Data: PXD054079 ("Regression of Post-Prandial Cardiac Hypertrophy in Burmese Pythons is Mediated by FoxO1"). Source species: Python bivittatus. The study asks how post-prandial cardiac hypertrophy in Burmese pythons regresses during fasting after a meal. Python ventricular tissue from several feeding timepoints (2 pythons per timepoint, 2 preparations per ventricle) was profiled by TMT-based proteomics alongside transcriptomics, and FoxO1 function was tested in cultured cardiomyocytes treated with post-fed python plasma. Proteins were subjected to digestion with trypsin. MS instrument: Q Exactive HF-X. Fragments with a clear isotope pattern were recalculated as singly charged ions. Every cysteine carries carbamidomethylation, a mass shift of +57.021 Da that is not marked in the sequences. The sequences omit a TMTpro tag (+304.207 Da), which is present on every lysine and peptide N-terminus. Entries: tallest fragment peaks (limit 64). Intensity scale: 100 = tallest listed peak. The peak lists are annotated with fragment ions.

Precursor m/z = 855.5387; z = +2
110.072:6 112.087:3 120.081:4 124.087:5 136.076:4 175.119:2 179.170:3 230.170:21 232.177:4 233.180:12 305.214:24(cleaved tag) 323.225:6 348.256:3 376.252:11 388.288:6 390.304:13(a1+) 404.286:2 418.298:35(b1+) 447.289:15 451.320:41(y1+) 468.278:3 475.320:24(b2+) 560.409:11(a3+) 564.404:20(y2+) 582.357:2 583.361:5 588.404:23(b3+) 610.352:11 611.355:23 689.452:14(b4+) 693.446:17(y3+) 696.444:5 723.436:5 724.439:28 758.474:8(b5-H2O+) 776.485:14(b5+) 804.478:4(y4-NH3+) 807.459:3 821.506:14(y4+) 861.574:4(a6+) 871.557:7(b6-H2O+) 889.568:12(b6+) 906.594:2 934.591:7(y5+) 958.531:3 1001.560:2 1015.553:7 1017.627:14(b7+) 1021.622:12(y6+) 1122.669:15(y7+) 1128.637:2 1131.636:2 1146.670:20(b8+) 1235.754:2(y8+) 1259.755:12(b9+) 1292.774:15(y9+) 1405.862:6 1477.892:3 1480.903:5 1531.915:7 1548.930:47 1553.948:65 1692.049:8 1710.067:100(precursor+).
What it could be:
#1 LGITSLQELK [0.99]
Chemical formula: C65[13C]14H138N14[15N]4O22
Calculated monoisotopic mass: 1709.0584 Da
Share of listed intensity explained: 58%
Backbone bonds with an ion: 9 of 9
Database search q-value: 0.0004
Protein match: Tumor protein D52 (TPD52, A0A9F5J2T5)
Species: Python bivittatus
Order not fixed by the main ion series: none